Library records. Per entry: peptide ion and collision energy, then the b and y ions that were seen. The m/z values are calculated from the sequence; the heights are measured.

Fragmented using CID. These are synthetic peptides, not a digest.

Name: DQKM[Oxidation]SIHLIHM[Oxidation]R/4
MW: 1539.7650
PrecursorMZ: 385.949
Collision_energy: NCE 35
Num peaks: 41
161.581 1 y2++
175.119 4 y1+
191.437 7 y4+++
229.132 1 y5+++
230.110 4 y3++
244.093 21 b2+
260.115 2 b4++
274.818 9 y6+++
286.652 3 y4++
303.631 4 b5++
312.513 4 y7+++
322.154 18 y2+
341.524 40 y8+++
343.194 20 y5++
360.173 11 b6++
361.527 50 b9+++
372.188 7 b3+
390.535 8 y9+++
407.213 21 b10+++
411.724 81 y6++
428.703 4 b7++
433.234 100 y10+++
456.225 5 b11+++
459.213 13 y3+
468.266 7 y7++
475.920 5 y11+++
485.245 11 b8++
511.782 30 y8++
519.223 3 b4+
541.787 5 b9++
572.297 12 y4+
585.300 3 y9++
606.255 7 b5+
610.316 2 b10++
649.347 1 y10++
685.381 4 y5+
713.376 1 y11++
719.339 1 b6+
822.440 1 y6+
856.398 1 b7+
935.524 1 y7+

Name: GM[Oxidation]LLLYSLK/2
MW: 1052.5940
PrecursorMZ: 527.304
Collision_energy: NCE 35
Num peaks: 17
205.064 36 b2+
260.197 4 y2+
312.192 1 y5++
318.148 40 b3+
347.229 36 y3+
368.734 1 y6++
425.276 1 y7++
431.232 35 b4+
498.794 14 y8++
510.292 56 y4+
544.316 32 b5+
623.376 72 y5+
707.380 27 b6+
736.460 90 y6+
794.412 4 b7+
849.544 100 y7+
907.496 9 b8+

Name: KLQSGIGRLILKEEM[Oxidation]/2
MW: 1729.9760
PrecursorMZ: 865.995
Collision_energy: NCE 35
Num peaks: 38
242.186 1 b2+
295.096 2 y2+
370.245 2 b3+
424.138 1 y3+
457.277 1 b4+
477.298 1 b9++
514.298 1 b5+
524.297 1 y8++
533.840 6 b10++
552.233 19 y4+
590.382 7 b11++
609.350 2 y10++
627.382 6 b6+
637.860 1 y11++
654.430 41 b12++
665.317 23 y5+
681.376 3 y12++
684.404 2 b7+
718.951 44 b13++
745.406 13 y13++
778.401 7 y6+
783.472 100 b14++
801.948 22 y14++
840.505 8 b8+
891.486 3 y7+
953.589 8 b9+
1047.587 2 y8+
1066.673 45 b10+
1104.608 11 y9+
1179.757 40 b11+
1217.692 2 y10+
1274.714 5 y11+
1307.852 32 b12+
1361.746 8 y12+
1436.895 5 b13+
1489.804 1 y13+
1565.937 1 b14+
1602.888 1 y14+

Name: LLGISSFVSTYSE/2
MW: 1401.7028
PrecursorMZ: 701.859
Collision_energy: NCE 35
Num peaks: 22
227.175 2 b2+
235.092 14 y2+
284.197 2 b3+
397.281 6 b4+
398.156 17 y3+
484.313 4 b5+
499.203 13 y4+
571.345 11 b6+
586.235 97 y5+
685.304 23 y6+
718.413 10 b7+
817.482 100 b8+
832.372 11 y7+
904.514 16 b9+
919.404 8 y8+
1005.562 22 b10+
1006.436 21 y9+
1119.520 1 y10+
1168.625 33 b11+
1176.542 1 y11+
1255.657 13 b12+
1289.626 1 y12+

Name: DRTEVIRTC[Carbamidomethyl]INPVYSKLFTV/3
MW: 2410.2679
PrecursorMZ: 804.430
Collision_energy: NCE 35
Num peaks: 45
251.616 1 b4++
272.135 1 b2+
301.151 1 b5++
304.194 1 y5++
366.202 1 y3+
373.183 1 b3+
429.242 1 y7++
435.743 2 b7++
479.286 1 y4+
486.267 2 b8++
502.226 4 b4+
527.303 1 y9++
566.282 3 b9++
584.324 1 y10++
601.294 2 b5+
607.381 2 y5+
622.824 6 b10++
679.846 27 b11++
694.413 5 y6+
714.378 3 b6+
720.881 8 y12++
728.372 5 b12++
771.405 16 y13++
777.906 41 b13++
849.456 1 y14++
857.477 5 y7+
859.438 100 b14++
870.479 2 b7+
902.954 37 b15++
955.532 7 y16++
967.002 64 b16++
1020.053 3 y17++
1023.544 13 b17++
1053.598 2 y9+
1070.577 5 y18++
1097.078 10 b18++
1131.557 1 b9+
1148.628 1 y19++
1167.641 1 y10+
1244.642 1 b10+
1280.725 1 y11+
1358.685 1 b11+
1455.737 1 b12+
1541.803 1 y13+
1804.901 1 b15+

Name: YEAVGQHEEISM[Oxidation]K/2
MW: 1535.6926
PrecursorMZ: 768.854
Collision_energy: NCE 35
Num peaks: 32
293.113 24 b2+
294.148 5 y2+
364.150 32 b3+
381.180 18 y3+
393.182 1 b7++
445.208 3 y7++
463.219 7 b4+
494.264 13 y4+
509.237 1 y8++
520.240 3 b5+
522.225 1 b9++
537.748 12 y9++
587.282 21 y10++
622.283 2 b11++
622.801 100 y11++
623.307 100 y5+
648.299 5 b6+
687.322 8 y12++
695.801 4 b12++
752.349 15 y6+
785.358 10 b7+
889.408 37 y7+
914.400 13 b8+
1017.467 8 y8+
1043.443 24 b9+
1074.488 78 y9+
1156.527 42 b10+
1173.557 11 y10+
1243.559 7 b11+
1244.594 15 y11+
1373.637 2 y12+
1390.594 7 b12+

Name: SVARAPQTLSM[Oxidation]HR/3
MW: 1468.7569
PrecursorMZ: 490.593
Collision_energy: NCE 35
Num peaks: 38
156.593 1 y2++
175.119 2 y1+
187.108 8 b2+
230.110 1 y3++
243.145 1 b5++
258.145 1 b3+
273.626 3 y4++
291.672 1 b6++
312.178 4 y2+
330.168 4 y5++
355.701 4 b7++
380.692 4 y6++
406.225 10 b8++
414.246 3 b4+
444.721 2 y7++
459.213 5 y3+
462.767 4 b9++
485.283 2 b5+
493.248 1 y8++
506.283 2 b10++
528.766 2 y9++
546.245 34 y4+
579.800 1 b11++
582.336 1 b6+
606.817 2 y10++
642.336 100 y11++
648.330 4 b12++
659.329 11 y5+
691.870 2 y12++
710.394 6 b7+
760.377 12 y6+
811.442 6 b8+
888.436 1 y7+
924.526 1 b9+
985.488 1 y8+
1011.558 1 b10+
1056.526 1 y9+
1158.594 1 b11+

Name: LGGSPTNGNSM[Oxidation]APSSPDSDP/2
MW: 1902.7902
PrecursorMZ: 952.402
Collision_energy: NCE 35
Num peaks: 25
315.166 2 b4+
318.130 1 y3+
433.157 1 y4+
513.267 8 b6+
530.209 26 y5+
617.241 15 y6+
627.310 3 b7+
704.273 3 y7+
798.374 4 b9+
801.326 90 y8+
872.363 28 y9+
1019.399 5 y10+
1032.442 25 b11+
1103.479 100 b12+
1106.431 10 y11+
1200.531 2 b13+
1220.474 3 y12+
1277.495 6 y13+
1287.563 31 b14+
1374.595 41 b15+
1391.538 8 y14+
1586.675 7 b17+
1589.638 8 y16+
1673.707 7 b18+
1788.734 11 b19+

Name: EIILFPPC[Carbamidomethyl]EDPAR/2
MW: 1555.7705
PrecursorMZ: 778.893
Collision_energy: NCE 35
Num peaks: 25
243.134 1 b2+
343.209 1 y3+
356.218 4 b3+
374.158 1 y6++
458.236 2 y4+
469.302 6 b4+
471.211 6 y8++
544.745 2 y9++
587.278 1 y5+
601.287 1 y10++
616.370 35 b5+
657.829 6 y11++
713.423 2 b6+
714.371 3 y12++
747.309 2 y6+
810.476 1 b7+
844.362 3 y7+
941.415 100 y8+
970.507 1 b8+
1088.483 15 y9+
1099.549 1 b9+
1201.567 5 y10+
1214.576 1 b10+
1314.651 1 y11+
1382.666 1 b12+

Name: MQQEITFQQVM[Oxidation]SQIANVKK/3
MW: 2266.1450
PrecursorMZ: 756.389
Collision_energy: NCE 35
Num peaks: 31
260.106 8 b2+
275.208 1 y2+
374.276 1 y3+
388.165 4 b3+
444.269 1 y8++
488.319 1 y4+
517.208 4 b4+
559.356 2 y5+
567.321 1 y10++
630.292 3 b5+
631.350 3 y11++
672.440 1 y6+
695.380 3 y12++
731.339 1 b6+
768.914 6 y13++
800.499 1 y7+
819.438 28 y14++
875.980 19 y15++
878.408 2 b7+
887.531 2 y8+
940.501 31 y16++
1004.530 100 y17++
1006.466 1 b8+
1034.566 1 y9+
1061.027 3 b18++
1133.635 1 y10+
1134.525 1 b9+
1233.593 1 b10+
1261.693 1 y11+
1389.752 1 y12+
1536.820 1 y13+

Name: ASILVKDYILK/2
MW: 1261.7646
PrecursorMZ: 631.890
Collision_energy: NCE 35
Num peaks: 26
260.197 18 y2+
272.160 17 b3+
326.189 4 y5++
364.221 1 b7++
373.281 5 y3+
385.245 24 b4+
390.237 4 y6++
439.771 10 y7++
484.313 14 b5+
496.313 53 y8++
502.295 2 b9++
536.344 52 y4+
552.855 63 y9++
558.837 1 b10++
596.371 28 y10++
612.408 3 b6+
651.371 42 y5+
727.435 35 b7+
779.466 100 y6+
878.535 98 y7+
890.498 13 b8+
991.619 44 y8+
1003.582 30 b9+
1104.703 4 y9+
1116.666 20 b10+
1191.735 1 y10+

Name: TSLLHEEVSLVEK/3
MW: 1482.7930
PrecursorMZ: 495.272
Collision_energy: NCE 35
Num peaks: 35
147.113 1 y1+
188.116 1 y3++
189.087 7 b2+
244.658 1 y4++
276.155 1 y2+
288.174 1 y5++
302.171 1 b3+
337.708 1 y6++
341.182 3 b6++
375.224 4 y3+
402.229 1 y7++
405.703 2 b7++
415.255 1 b4+
455.237 2 b8++
466.750 1 y8++
488.308 4 y4+
535.280 10 y9++
552.314 1 b5+
555.295 1 b10++
575.340 9 y5+
591.822 29 y10++
604.830 1 b11++
648.364 100 y11++
669.351 1 b12++
674.408 3 y6+
681.357 1 b6+
691.880 31 y12++
803.451 1 y7+
810.399 2 b7+
909.468 1 b8+
932.494 1 y8+
996.500 1 b9+
1069.552 1 y9+
1109.584 1 b10+
1208.652 1 b11+

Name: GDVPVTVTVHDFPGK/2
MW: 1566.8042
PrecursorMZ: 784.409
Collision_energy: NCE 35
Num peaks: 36
272.124 1 b3+
301.187 8 y3+
369.177 2 b4+
400.208 1 y7++
448.255 9 y4+
450.732 1 y8++
468.245 2 b5+
500.267 1 y9++
503.272 1 b10++
550.790 7 y10++
560.785 1 b11++
563.282 4 y5+
569.293 3 b6+
600.325 3 y11++
634.320 1 b12++
648.851 100 y12++
668.361 4 b7+
698.385 54 y13++
700.341 12 y6+
711.357 2 b14++
755.899 16 y14++
769.409 4 b8+
799.410 5 y7+
868.477 2 b9+
900.457 26 y8+
999.526 10 y9+
1005.536 4 b10+
1100.573 16 y10+
1120.563 9 b11+
1199.642 3 y11+
1267.632 13 b12+
1296.695 10 y12+
1364.684 1 b13+
1395.763 1 y13+
1421.706 1 b14+
1510.790 1 y14+

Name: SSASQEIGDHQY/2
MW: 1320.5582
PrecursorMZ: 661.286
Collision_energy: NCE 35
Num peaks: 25
246.108 1 b3+
310.140 3 y2+
333.140 4 b4+
366.669 1 y6++
447.199 14 y3+
461.199 6 b5+
495.220 2 y8++
506.720 2 b10++
538.736 8 y9++
562.226 16 y4+
570.749 20 b11++
574.254 24 y10++
590.242 15 b6+
617.770 2 y11++
619.247 100 y5+
703.326 28 b7+
732.331 41 y6+
760.347 5 b8+
861.374 30 y7+
875.374 9 b9+
989.432 12 y8+
1012.433 6 b10+
1076.464 16 y9+
1140.492 2 b11+
1147.501 5 y10+